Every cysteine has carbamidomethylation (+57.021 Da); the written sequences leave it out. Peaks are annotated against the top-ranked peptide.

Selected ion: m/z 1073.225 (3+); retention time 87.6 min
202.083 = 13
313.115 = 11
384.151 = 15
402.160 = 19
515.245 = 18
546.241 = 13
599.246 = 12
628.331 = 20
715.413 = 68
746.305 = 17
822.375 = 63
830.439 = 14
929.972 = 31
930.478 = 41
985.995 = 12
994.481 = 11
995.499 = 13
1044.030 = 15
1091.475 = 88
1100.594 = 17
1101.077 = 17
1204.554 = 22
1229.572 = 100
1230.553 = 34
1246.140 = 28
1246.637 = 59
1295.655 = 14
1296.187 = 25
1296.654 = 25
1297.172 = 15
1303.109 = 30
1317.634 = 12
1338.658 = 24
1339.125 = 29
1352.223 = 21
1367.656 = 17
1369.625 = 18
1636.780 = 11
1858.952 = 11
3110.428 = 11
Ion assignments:
715.413 y7
830.439 y8
1858.952 y17
929.972 y17²⁺
994.481 y18²⁺
1044.030 y19²⁺
1100.594 y20²⁺
1246.140 y22²⁺
1295.655 y23²⁺
1352.223 y24²⁺
402.160 b4
515.245 b5
628.331 b6
985.995 y18-NH3²⁺
313.115 b3-H2O
384.151 b4-H2O
930.478 y17²⁺ isotope
1246.637 y22²⁺ isotope
Suggested sequence: ESNALLVYQIVEPSVHNYFAIDPTTGAIR [0.90]
PTMs: none
Theoretical neutral mass: 3216.6455 Da
Bonds covered: 10 of 28
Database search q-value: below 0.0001
Protein: FAT atypical cadherin 1 (Fat1, A0A1L1SQU7)
Protein positions: 1827-1855
Observed mass: 3216.653 Da

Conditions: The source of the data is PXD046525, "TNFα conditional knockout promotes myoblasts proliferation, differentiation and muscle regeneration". The sample material stems from Mus musculus. Protease for the digest: trypsin. How were the spectra acquired? On Orbitrap Exploris 480, using HCD.